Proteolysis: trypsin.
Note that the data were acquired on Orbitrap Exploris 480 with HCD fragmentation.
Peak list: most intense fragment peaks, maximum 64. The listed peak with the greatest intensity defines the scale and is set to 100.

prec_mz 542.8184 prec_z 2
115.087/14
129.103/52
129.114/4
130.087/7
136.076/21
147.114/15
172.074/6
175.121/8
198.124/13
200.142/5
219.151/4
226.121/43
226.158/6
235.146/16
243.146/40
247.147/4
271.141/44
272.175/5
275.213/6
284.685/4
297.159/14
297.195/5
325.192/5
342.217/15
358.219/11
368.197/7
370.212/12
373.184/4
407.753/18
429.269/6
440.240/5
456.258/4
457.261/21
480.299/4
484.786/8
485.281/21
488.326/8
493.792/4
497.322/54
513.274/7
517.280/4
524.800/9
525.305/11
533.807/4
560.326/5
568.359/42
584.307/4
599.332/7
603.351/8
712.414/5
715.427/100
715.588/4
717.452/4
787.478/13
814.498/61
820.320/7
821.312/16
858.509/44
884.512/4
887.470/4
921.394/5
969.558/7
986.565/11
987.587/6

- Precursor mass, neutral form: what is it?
  The calculation (m/z − 1.00728) × 2 returns 1083.622 Da.

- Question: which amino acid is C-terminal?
  Arginine, R.

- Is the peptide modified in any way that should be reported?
  Negative.

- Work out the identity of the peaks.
  175.121 y(1), 272.175 y(2), 497.322 y(4), 568.359 y(5), 284.685 y(5)++, 715.427 y(6), 358.219 y(6)++, 814.498 y(7), 407.753 y(7)++, 172.074 b(3), 271.141 b(4), 370.212 b(5), 517.280 b(6), 480.299 y(4)-NH3, 243.146 a(4), 342.217 a(5), 533.807 precursor-H2O++, 219.151 int(VF-CO), 226.158 int(PK), 247.147 int(VF), 297.195 int(APK), 129.114 imm R

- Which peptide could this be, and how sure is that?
  GGGVVFAPKPR (0.99)

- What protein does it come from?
  Large ribosomal subunit protein uL4 (rplD, A0A8S0WEH9), residues 85 to 95.

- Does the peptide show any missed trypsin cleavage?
  No, none.